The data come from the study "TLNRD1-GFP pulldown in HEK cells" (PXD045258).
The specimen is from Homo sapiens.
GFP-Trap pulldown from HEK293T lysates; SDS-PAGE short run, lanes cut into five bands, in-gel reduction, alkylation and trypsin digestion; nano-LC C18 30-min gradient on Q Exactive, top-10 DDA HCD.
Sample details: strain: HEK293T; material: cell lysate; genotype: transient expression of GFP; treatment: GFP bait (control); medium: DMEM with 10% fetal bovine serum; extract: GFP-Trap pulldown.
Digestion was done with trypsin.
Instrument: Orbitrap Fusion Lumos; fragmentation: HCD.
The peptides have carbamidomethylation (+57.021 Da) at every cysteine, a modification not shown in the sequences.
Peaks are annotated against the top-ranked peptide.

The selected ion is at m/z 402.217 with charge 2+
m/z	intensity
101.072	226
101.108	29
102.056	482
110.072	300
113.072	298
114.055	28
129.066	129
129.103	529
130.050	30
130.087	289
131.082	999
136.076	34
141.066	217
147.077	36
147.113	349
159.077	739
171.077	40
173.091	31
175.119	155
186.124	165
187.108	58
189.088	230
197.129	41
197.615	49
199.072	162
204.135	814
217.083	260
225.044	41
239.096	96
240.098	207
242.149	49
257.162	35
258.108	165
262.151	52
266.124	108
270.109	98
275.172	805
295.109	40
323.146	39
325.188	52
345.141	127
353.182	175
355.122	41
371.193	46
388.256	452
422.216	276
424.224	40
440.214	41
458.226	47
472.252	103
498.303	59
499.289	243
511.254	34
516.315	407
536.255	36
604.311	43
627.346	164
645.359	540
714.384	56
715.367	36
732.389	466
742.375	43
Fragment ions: a2 = 131.08; y2 = 204.14; y3 = 275.17; b2 = 159.08; y6 = 645.36; y1-H2O = 129.10; E immonium = 102.06; y7 = 732.39; y4 = 388.26; y5 = 516.32; y1 = 147.11; y1-NH3 = 130.09; int SE = 217.08; y5-NH3 = 499.29; int SE-CO = 189.09; Q immonium = 101.07; b2-H2O = 141.07; int EQ-H2O = 240.10; int EQL-H2O = 353.18; y2-H2O = 186.12; int EQ = 258.11; y6-H2O = 627.35; int SE-H2O = 199.07; int AG = 129.07; int SEQ = 345.14; b3-H2O = 270.11; y2-NH3 = 187.11; y7-H2O = 714.38; int QL = 242.15; int SEQL = 458.23; int EQL = 371.19; y7-NH3 = 715.37; y3-H2O = 257.16; b5-H2O = 511.25; K immonium = 101.11
Ranked matches:
1. ASEQLAGK (secure)
Modified residues: none
Formula: C33H58N10O13
Monoisotopic mass: 802.4185 Da
Matched intensity: 82%
Bond coverage: 7 of 7
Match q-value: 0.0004
Protein: Arginase-1 (ARG1, P05089)
Taxon: Homo sapiens